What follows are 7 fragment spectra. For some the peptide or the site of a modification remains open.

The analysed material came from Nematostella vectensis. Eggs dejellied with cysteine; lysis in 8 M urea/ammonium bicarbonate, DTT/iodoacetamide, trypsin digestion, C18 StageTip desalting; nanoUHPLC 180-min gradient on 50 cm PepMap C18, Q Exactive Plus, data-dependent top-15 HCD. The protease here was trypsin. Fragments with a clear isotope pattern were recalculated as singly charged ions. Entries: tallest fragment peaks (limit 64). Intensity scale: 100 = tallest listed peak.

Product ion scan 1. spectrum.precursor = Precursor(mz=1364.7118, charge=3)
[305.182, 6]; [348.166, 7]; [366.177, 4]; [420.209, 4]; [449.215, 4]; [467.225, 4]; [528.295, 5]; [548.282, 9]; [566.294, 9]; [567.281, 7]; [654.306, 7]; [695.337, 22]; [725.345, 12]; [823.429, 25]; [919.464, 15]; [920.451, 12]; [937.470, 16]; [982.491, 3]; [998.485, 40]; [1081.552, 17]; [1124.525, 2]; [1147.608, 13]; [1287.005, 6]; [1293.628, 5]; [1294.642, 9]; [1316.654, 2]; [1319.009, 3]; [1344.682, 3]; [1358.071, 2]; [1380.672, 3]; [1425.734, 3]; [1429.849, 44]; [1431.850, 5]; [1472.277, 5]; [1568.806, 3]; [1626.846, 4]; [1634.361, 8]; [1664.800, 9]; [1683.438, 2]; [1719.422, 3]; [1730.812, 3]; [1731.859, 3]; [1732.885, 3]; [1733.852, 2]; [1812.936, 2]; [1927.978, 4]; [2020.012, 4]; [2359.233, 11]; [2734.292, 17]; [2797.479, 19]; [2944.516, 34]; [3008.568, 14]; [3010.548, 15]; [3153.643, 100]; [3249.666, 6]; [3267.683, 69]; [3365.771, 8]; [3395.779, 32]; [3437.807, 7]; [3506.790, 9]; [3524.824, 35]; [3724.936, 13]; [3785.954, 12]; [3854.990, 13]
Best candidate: HVETVEKNPLPSAAVLKEEMRPEVLPDVSAVASFDASK as its M+2 isotope (confidence 0.90)
Matched peaks:
m/z 305.18: y3
m/z 348.17: b6++
m/z 366.18: b3
m/z 420.21: y4
m/z 449.22: b4-H2O
m/z 467.23: b4
m/z 548.28: b5-H2O
m/z 566.29: b5
m/z 567.28: y5
m/z 654.31: y6
m/z 695.34: b6
m/z 725.35: y7
m/z 823.43: b7
m/z 919.46: b8-H2O
m/z 920.45: b8-NH3
m/z 937.47: b8
m/z 982.49: y10
m/z 1081.55: y11
m/z 1147.61: b10
m/z 1293.63: y13
m/z 1294.64: y13 isotope
m/z 1344.68: y25++
m/z 1472.28: y28++
m/z 1568.81: y30-NH3++
m/z 1634.36: y31++
m/z 1731.86: y17
m/z 2359.23: b21
m/z 2797.48: b25
m/z 3153.64: y30
m/z 3249.67: b30-NH3
m/z 3267.68: y31
m/z 3365.77: b31
m/z 3395.78: y32
m/z 3506.79: b33-NH3
m/z 3524.82: y33
m/z 3724.94: y35
m/z 3785.95: b35

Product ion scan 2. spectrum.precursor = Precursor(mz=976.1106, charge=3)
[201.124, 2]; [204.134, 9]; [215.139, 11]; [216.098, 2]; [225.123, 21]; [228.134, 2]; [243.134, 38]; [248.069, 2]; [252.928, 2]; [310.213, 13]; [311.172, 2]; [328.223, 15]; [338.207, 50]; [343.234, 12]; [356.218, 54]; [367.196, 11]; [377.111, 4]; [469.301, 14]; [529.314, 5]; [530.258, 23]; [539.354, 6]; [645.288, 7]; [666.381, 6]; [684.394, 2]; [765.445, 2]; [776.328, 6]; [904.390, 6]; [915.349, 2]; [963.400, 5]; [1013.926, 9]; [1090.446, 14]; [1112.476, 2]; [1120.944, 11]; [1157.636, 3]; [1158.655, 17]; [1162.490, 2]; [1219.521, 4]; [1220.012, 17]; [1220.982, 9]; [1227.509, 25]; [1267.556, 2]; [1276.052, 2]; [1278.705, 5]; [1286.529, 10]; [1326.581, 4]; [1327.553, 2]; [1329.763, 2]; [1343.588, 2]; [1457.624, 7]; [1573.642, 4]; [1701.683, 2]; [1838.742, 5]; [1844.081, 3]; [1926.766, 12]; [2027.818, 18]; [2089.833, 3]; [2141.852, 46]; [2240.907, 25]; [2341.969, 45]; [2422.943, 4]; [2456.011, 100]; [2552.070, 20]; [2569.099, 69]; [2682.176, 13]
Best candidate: unassigned

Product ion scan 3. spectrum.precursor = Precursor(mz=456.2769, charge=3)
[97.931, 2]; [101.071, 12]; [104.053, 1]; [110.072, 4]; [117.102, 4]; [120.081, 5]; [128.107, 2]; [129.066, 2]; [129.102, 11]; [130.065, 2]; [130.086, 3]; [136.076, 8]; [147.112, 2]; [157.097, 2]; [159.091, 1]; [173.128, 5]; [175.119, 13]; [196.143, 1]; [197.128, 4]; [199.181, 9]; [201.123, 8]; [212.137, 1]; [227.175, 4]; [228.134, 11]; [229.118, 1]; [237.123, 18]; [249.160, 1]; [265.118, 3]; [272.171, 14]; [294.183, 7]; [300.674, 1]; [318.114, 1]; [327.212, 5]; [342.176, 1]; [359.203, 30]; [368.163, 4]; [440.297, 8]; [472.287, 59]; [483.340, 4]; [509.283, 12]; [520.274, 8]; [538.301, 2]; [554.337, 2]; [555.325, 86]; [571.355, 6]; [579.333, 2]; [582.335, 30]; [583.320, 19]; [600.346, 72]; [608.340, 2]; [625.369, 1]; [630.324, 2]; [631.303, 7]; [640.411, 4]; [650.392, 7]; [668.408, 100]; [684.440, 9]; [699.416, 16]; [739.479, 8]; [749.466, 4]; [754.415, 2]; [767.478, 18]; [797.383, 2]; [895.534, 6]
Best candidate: RGILN(+0.98)LVQISPR (confidence 0.99)
Matched peaks:
m/z 101.07: imm Q
m/z 173.13: internal IS-CO
m/z 175.12: y1
m/z 199.18: internal IL-CO
m/z 201.12: internal IS
m/z 212.14: b4-NH3++
m/z 227.18: internal IL
m/z 228.13: y4-NH3++
m/z 229.12: internal LN(+0.98)
m/z 272.17: y2
m/z 300.67: y5++
m/z 327.21: b3
m/z 342.18: y3-NH3
m/z 359.20: y3
m/z 440.30: b4
m/z 472.29: y4
m/z 538.30: b5-NH3
m/z 555.33: b5
m/z 582.34: y5-H2O
m/z 583.32: y5-NH3
m/z 600.35: y5
m/z 640.41: a6
m/z 650.39: b6-H2O
m/z 668.41: b6
m/z 699.42: y6
m/z 739.48: a7
m/z 749.47: b7-H2O
m/z 767.48: b7
m/z 895.53: b8

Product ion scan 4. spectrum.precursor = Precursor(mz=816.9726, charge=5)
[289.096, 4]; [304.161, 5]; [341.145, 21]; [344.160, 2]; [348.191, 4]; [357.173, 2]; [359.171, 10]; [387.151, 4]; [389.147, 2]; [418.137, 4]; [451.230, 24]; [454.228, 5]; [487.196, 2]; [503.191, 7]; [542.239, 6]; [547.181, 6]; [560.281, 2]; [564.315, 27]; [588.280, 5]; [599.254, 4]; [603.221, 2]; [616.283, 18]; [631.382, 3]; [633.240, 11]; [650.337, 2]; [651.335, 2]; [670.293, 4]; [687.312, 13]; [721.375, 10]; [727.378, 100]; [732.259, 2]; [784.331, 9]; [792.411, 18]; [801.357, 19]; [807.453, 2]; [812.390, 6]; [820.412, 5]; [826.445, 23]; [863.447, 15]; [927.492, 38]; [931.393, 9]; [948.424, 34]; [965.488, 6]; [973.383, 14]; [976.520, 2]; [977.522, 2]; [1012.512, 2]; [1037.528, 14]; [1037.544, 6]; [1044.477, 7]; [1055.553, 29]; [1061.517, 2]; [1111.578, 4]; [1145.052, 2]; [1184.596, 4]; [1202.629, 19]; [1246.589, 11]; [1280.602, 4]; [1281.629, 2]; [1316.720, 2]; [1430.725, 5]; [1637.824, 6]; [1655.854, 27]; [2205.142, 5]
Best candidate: MQENIANFLNAC(+57.02)QEEPFNC(+57.02)NPQDLFQTVYLFER as its M+1 isotope (confidence 0.70); MQENIANFLNAC(+57.02)QEEPFNC(+57.02)N(+0.98)PQDLFQTVYLFER (confidence 0.15); MQENIANFLNAC(+57.02)QEEPFN(+0.98)C(+57.02)NPQDLFQTVYLFER (confidence 0.10)
The 1 Da shift has two readings: isotope or deamidation.
Matched peaks, taking the likeliest candidate:
m/z 289.10: internal C(+57.02)Q
m/z 304.16: y2
m/z 341.15: internal PQD
m/z 359.17: internal PFN
m/z 387.15: internal QEE
m/z 389.15: b3
m/z 418.14: internal C(+57.02)QE
m/z 451.23: y3
m/z 454.23: internal PQDL
m/z 503.19: b4
m/z 547.18: internal C(+57.02)QEE
m/z 564.32: y4
m/z 588.28: a5
m/z 599.25: b5-NH3
m/z 616.28: b5
m/z 670.29: b6-NH3
m/z 687.31: b6
m/z 727.38: y5
m/z 784.33: b7-NH3
m/z 801.36: b7
m/z 826.45: y6
m/z 927.49: y7
m/z 931.39: b8-NH3
m/z 948.42: b8
m/z 1037.54: y8-H2O
m/z 1044.48: b9-NH3
m/z 1055.55: y8
m/z 1061.52: b9
m/z 1184.60: y9-H2O
m/z 1202.63: y9
m/z 1246.59: b11
m/z 1430.73: y11
m/z 1637.82: y13-H2O
m/z 1655.85: y13

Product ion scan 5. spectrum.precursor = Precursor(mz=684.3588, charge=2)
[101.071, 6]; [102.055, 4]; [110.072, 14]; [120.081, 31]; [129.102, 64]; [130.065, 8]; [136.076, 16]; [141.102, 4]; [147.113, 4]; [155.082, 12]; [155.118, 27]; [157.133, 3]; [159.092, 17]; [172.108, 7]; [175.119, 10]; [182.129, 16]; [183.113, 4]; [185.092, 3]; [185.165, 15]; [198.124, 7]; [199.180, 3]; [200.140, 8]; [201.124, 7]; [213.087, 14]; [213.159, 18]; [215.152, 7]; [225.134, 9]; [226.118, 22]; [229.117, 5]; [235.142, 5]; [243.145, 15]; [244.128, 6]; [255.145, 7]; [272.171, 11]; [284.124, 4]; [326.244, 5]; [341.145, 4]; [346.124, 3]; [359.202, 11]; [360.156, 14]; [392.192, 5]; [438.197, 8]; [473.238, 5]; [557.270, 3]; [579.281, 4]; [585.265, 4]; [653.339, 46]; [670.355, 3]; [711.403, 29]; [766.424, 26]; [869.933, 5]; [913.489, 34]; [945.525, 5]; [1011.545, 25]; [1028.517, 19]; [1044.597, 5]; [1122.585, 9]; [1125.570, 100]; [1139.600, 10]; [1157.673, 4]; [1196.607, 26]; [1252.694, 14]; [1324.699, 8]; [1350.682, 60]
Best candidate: (+43.01)-KAPDFIFFSPR (confidence 0.90)
Matched peaks:
m/z 120.08: imm F
m/z 172.11: b1
m/z 175.12: y1
m/z 185.09: internal SP
m/z 213.09: internal PD
m/z 215.15: a2
m/z 225.13: b2-H2O
m/z 226.12: b2-NH3
m/z 243.15: b2
m/z 255.15: y2-NH3
m/z 272.17: y2
m/z 284.12: internal APD
m/z 359.20: y3
m/z 360.16: internal PDF
m/z 438.20: b4-NH3
m/z 473.24: internal PDFI
m/z 585.27: b5-NH3
m/z 653.34: y5
m/z 766.42: y6
m/z 913.49: y7
m/z 1028.52: y8
m/z 1125.57: y9
m/z 1196.61: y10

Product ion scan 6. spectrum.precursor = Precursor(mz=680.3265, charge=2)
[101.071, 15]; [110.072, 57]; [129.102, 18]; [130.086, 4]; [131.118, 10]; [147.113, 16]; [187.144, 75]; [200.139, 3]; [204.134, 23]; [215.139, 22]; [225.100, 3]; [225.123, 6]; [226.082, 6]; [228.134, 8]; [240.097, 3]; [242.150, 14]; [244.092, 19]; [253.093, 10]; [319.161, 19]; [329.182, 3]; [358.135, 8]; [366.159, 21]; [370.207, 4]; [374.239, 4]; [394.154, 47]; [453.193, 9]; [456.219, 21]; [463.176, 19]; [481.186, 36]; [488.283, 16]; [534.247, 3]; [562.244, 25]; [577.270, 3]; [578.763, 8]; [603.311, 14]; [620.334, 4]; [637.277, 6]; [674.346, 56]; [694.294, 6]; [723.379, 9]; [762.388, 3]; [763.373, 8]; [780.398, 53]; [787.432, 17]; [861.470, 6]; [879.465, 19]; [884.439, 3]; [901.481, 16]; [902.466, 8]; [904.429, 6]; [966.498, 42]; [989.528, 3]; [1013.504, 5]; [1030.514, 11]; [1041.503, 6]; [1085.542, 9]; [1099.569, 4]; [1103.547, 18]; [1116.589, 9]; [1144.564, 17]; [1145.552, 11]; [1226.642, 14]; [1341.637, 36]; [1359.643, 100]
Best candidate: C(+39.99)LHSVGGPLHDGK (confidence 0.75)
Matched peaks:
m/z 110.07: imm H
m/z 129.10: y1-H2O
m/z 130.09: y1-NH3
m/z 147.11: y1
m/z 204.13: y2
m/z 225.10: internal HS
m/z 253.09: internal HD
m/z 319.16: y3
m/z 366.16: a3
m/z 394.15: b3
m/z 453.19: a4
m/z 456.22: y4
m/z 463.18: b4-H2O
m/z 481.19: b4
m/z 562.24: b5-H2O
m/z 578.76: b11++
m/z 637.28: b6
m/z 694.29: b7
m/z 723.38: y7
m/z 762.39: y8-H2O
m/z 763.37: y8-NH3
m/z 780.40: y8
m/z 879.47: y9
m/z 904.43: b9
m/z 966.50: y10
m/z 1013.50: a10
m/z 1041.50: b10
m/z 1085.54: y11-H2O
m/z 1103.55: y11
m/z 1359.64: parent

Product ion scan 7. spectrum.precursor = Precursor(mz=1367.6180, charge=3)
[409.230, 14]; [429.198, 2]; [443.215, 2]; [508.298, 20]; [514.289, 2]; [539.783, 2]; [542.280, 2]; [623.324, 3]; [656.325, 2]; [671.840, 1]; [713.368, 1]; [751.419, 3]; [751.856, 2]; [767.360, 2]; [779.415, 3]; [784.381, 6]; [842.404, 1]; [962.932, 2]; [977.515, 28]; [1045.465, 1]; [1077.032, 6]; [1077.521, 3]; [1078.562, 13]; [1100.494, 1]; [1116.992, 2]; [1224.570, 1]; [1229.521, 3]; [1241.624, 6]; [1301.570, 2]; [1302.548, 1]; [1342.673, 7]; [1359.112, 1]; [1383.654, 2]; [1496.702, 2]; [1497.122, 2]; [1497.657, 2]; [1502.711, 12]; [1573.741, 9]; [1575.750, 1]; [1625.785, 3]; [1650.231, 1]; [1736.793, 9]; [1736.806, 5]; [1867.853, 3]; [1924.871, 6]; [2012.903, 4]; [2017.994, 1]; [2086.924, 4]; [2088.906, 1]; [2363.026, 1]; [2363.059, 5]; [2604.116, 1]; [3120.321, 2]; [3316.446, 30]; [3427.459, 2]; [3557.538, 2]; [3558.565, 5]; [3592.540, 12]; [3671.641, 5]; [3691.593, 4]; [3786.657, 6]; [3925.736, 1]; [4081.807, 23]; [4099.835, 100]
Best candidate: VVDDLNQPVKC(+57.02)DIEEEEYGMYAC(+57.02)TYTPEKDVPHR as its M+1 isotope (confidence 0.99)
Matched peaks:
m/z 409.23: y3
m/z 429.20: b4
m/z 443.22: internal VDDL
m/z 508.30: y4
m/z 514.29: a5
m/z 539.78: y9++
m/z 542.28: b5
m/z 623.32: y5
m/z 656.33: b6
m/z 671.84: y11++
m/z 713.37: internal PVKC(+57.02)DI
m/z 751.42: y6
m/z 751.86: y12++
m/z 767.36: b7-NH3
m/z 784.38: b7
m/z 962.93: y16++
m/z 977.52: y8
m/z 1078.56: y9
m/z 1116.99: b19++
m/z 1229.52: y20-NH3++
m/z 1241.62: y10
m/z 1302.55: y21++
m/z 1342.67: y11
m/z 1383.65: b12
m/z 1502.71: y12
m/z 1573.74: y13
m/z 1625.79: b14
m/z 1650.23: y27-NH3++
m/z 1736.81: y14
m/z 1867.85: y15
m/z 1924.87: y16
m/z 2012.90: b17
m/z 2604.12: y21
m/z 3120.32: y25
m/z 3316.45: y27
m/z 3427.46: y28-NH3
m/z 3558.57: y29
m/z 3592.54: b30
m/z 3671.64: y30
m/z 3691.59: b31
m/z 3786.66: y31
m/z 3925.74: b33
m/z 4099.84: parent